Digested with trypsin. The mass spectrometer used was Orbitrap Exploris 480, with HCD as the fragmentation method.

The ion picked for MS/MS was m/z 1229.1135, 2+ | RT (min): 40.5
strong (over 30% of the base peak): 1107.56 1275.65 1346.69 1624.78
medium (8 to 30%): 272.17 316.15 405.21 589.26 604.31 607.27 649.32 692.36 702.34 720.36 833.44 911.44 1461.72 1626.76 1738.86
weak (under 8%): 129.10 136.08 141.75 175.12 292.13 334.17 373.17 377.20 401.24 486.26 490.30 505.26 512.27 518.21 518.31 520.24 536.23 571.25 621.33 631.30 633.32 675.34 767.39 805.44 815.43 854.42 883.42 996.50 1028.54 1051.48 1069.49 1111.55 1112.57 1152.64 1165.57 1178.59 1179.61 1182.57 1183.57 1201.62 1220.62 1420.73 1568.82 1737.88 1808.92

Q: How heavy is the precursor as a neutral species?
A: (m/z − 1.00728) × 2 = 2456.212 Da.

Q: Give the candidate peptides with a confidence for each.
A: LSDLGYAIYDAPAPVGSYVQCVR, 99%

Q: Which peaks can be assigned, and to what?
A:
  1275.65 y12
  1346.69 y13
  1107.56 y10
  1624.78 y15
  720.36 b7
  1461.72 y14
  911.44 y8
  702.34 b7-H2O
  405.21 internal-LGYA
  833.44 b8
  316.15 b3
  649.32 b6
  692.36 a7
  1737.88 y16
  505.26 y4
  1808.92 y17
  292.13 internal-GYA
  175.12 y1
  1178.59 y11
  621.33 a6
  815.43 b8-H2O
  373.17 internal-SDLG
  136.08 imm Y
  486.26 b5
  767.39 y6
  996.50 b9
  334.17 internal-LGY
  854.42 y7
  377.20 y3
  1183.57 b11+i
  1182.57 b11

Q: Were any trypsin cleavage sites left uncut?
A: Zero.

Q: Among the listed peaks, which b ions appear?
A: b3, b5, b6, b7, b8, b9 and b11.

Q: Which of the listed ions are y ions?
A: y1, y3, y4, y6, y7, y8, y10, y11, y12, y13, y14, y15, y16 and y17.